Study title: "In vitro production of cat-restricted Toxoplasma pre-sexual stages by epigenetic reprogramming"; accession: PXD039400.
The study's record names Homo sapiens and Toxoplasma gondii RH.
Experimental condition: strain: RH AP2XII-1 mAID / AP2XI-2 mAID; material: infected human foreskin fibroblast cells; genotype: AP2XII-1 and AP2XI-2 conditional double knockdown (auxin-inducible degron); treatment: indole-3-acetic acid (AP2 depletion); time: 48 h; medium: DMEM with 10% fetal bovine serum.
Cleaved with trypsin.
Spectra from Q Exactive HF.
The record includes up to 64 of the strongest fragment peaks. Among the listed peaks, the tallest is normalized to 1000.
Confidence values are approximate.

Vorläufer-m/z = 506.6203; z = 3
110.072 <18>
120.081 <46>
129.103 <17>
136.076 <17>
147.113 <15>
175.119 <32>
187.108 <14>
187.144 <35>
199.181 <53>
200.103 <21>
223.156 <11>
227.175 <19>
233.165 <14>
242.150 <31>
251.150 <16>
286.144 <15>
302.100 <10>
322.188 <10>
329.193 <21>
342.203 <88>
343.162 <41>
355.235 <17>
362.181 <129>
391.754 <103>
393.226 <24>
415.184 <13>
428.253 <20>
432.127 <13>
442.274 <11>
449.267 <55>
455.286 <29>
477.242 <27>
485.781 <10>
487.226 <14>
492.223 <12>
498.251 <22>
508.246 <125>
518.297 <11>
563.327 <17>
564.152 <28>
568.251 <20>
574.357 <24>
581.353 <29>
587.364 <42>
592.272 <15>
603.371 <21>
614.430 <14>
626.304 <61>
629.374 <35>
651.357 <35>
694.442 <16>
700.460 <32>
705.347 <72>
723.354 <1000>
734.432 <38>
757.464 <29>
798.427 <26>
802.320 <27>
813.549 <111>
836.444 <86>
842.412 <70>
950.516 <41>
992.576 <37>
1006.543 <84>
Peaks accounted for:
y1: 175.119
y4: 498.251
y6: 626.304
y7: 723.354
y7²⁺: 362.181
y8: 836.444
y10: 1006.543
b2: 227.175
b3: 342.203
y7-H2O: 705.347
a2: 199.181
int AGL: 242.150
int DVAG: 343.162
int AGLI: 355.235
int PGAHE: 492.223
H immonium: 110.072
Top hit: LLDVAGLIPGAHEGR (99%)
Modified residues: none
Formula: C67H112N20O20
Monoisotopic mass: 1516.8362 Da
Error: +1.9 ppm
Explained intensity: 55%
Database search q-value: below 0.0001
Protein match: GTP binding protein (BN1205_065490, B6KE61)
Observed mass: 1516.839 Da
Order not fixed by the main ion series: V4-A5, G6-L7, G10-A11, H12-G14